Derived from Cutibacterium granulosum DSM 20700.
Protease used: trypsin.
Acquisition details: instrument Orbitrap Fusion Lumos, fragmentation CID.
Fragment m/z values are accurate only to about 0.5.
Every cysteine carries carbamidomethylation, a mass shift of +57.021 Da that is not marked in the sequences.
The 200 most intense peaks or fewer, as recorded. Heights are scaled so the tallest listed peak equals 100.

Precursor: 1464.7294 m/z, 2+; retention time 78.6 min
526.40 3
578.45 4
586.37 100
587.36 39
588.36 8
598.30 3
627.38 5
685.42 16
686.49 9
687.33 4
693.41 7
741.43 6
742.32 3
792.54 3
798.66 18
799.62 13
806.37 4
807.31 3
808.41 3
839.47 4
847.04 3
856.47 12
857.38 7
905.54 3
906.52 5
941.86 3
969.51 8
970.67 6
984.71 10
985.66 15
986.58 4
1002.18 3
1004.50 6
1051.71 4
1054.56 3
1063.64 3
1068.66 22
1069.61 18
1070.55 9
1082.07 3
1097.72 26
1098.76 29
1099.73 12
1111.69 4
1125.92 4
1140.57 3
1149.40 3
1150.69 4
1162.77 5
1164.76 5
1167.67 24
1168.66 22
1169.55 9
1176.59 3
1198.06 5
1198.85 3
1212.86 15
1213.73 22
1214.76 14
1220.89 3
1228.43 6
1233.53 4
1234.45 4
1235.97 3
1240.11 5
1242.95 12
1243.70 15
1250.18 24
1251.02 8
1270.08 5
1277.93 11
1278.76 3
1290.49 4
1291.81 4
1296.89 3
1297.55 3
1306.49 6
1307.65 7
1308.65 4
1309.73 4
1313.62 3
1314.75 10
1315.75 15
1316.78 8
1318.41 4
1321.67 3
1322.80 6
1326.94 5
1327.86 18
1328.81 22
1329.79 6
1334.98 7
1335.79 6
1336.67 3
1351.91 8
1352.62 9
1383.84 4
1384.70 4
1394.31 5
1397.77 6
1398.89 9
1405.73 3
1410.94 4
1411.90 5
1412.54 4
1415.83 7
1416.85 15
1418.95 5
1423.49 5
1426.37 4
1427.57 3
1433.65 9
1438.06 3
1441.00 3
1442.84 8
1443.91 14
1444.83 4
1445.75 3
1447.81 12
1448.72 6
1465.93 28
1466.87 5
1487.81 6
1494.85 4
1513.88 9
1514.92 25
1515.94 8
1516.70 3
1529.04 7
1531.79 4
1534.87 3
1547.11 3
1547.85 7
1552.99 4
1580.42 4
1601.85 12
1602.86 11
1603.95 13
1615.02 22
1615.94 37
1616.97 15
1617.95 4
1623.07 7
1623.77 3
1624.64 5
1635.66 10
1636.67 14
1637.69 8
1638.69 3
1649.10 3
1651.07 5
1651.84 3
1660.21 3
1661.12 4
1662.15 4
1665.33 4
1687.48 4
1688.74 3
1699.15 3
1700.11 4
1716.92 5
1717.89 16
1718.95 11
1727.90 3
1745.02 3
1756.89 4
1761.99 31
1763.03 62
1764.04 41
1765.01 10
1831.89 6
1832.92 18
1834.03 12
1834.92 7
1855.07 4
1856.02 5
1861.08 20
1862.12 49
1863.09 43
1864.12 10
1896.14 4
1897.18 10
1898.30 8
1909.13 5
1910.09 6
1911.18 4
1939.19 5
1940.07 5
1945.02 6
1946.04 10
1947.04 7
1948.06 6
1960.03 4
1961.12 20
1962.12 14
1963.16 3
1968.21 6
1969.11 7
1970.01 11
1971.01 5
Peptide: YPDIHDDLVVFTADDDLWLVPVTGGR
Conf.: 99%
Mods: none
Molecular formula: C134H198N32O42
Explained intensity: 28%
Bond coverage: 15 of 25
Order not shown by the fragments: Y1-D6, P21-R26
Peak identities:
- 586.37: y6
- 587.36: y6 isotope
- 685.42: y7
- 686.49: y7 isotope
- 741.43: b6
- 742.32: b6 isotope
- 798.66: y8
- 856.47: b7
- 857.38: b7 isotope
- 969.51: b8
- 984.71: y9
- 1068.66: b9
- 1069.61: b9 isotope
- 1097.72: y10
- 1167.67: b10
- 1168.66: b10 isotope
- 1212.86: y11
- 1314.75: b11
- 1327.86: y12
- 1397.77: b12-H2O
- 1415.83: b12
- 1442.84: y13
- 1513.88: y14
- 1601.85: b14
- 1602.86: b14 isotope
- 1615.02: y15
- 1716.92: b15
- 1745.02: y16-NH3
- 1761.99: y16
- 1831.89: b16
- 1861.08: y17
- 1945.02: b17